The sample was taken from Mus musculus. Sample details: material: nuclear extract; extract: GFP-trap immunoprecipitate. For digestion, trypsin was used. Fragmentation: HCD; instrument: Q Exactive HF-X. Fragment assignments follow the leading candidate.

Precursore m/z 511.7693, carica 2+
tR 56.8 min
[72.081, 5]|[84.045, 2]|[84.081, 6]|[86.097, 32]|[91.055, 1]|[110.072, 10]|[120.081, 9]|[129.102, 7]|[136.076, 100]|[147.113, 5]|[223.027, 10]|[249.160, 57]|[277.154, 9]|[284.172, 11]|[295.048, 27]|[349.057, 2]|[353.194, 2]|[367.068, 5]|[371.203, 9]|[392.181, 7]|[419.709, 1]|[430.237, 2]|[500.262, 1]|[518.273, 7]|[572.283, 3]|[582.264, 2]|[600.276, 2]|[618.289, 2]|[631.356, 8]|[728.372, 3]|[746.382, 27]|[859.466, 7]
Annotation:
y(1) 147.11
y(2) 284.17
y(3) 371.20
y(4) 518.27
y(5) 631.36
y(6) 746.38
y(7) 859.47
y(7) 2+ 430.24
b(2) 277.15
b(3) 392.18
y(1)-H2O 129.10
y(3)-H2O 353.19
y(4)-H2O 500.26
y(6)-H2O 728.37
a(2) 249.16
immonium K-NH3 84.08
immonium L/I 86.10
immonium H 110.07
immonium F 120.08
immonium Y 136.08
Proposed sequence: YLDLFSHK [secure, 99%]
Modified residues: none; Theoretical neutral mass: 1021.5233 Da; Error: +0.7 ppm; Share of listed intensity explained: 84%; Cleavages seen: 7 of 7; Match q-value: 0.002; Source protein: KH domain-containing, RNA-binding, signal transduction-associated protein 1 (Khdrbs1, Q60749); Species: Mus musculus